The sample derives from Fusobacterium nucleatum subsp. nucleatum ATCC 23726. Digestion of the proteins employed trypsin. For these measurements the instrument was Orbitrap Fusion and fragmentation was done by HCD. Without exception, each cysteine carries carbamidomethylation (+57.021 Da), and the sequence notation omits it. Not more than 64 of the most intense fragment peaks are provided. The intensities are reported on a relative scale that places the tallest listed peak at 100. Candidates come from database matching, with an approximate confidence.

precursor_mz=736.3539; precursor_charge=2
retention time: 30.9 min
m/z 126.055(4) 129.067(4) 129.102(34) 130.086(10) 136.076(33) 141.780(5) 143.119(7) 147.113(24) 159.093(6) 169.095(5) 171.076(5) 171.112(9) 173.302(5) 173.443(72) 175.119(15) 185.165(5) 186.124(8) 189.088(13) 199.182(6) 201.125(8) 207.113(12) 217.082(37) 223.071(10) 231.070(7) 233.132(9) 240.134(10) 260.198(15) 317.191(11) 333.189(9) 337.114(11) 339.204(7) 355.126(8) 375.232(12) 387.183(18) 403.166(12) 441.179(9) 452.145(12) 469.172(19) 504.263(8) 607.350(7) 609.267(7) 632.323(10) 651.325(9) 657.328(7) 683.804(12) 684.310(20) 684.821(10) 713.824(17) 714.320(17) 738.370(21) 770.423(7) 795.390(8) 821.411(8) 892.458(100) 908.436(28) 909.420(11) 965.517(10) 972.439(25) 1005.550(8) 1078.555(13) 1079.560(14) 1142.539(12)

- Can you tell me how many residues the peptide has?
  It has 13 residues.

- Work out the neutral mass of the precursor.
  1470.693 Da, the result of (m/z minus 1.00728) times 2.

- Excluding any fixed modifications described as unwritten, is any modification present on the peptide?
  Affirmative: oxidation on M7.

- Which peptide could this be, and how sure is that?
  TDLGLSM[+15.9949]SFEDLK [firm]

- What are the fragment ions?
  147.113  y1
260.198  y2
504.263  y4
651.325  y5
738.370  y6
972.439  y8
1142.539  y10
217.082  b2
387.183  b4
129.102  y1-H2O
130.086  y1-NH3
908.436  y8-CH4SO
189.088  a2
469.172  internal SM[+15.9949]SF